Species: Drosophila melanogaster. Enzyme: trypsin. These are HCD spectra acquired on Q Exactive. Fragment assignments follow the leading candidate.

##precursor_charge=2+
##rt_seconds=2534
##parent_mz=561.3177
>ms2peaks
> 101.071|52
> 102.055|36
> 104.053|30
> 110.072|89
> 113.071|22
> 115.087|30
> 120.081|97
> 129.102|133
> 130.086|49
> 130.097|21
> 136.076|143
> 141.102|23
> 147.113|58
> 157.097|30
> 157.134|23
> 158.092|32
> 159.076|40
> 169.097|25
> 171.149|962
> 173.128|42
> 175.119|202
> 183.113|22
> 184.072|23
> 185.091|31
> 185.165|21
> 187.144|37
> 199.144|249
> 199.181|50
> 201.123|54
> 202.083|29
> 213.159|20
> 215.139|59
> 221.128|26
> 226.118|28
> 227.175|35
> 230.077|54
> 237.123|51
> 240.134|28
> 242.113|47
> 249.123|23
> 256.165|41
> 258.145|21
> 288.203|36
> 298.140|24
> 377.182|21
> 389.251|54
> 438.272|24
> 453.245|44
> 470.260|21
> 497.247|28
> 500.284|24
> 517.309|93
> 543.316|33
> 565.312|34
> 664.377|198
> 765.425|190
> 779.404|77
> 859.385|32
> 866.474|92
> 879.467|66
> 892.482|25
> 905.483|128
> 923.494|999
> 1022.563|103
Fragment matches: 175.12 is y1 | 288.20 is y2 | 389.25 is y3 | 517.31 is y4 | 664.38 is y5 | 765.43 is y6 | 866.47 is y7 | 923.49 is y8 | 1022.56 is y9 | 199.14 is b2 | 256.17 is b3 | 158.09 is y1-NH3 | 500.28 is y4-NH3 | 905.48 is y8-H2O | 453.25 is y8-H2O^2+ | 171.15 is a2 | 129.10 is int(VG-CO) | 157.10 is int(VG) | 159.08 is int(GT) | 187.14 is int(TI-CO) | 215.14 is int(TI) | 221.13 is int(TF-CO) | 240.13 is int(VGT-H2O) | 249.12 is int(TF) | 258.15 is int(VGT) | 377.18 is int(TFQ) | 101.07 is Q immonium | 120.08 is F immonium
Matches:
1) VVGTTFQTIR - 0.99
Modified residues: none
Monoisotopic mass: 1120.6241 Da
Precursor error: -2.9 ppm
Explained intensity: 74%
Bonds covered: 9 of 9
Organism: Drosophila melanogaster
Residues the ladder does not order: none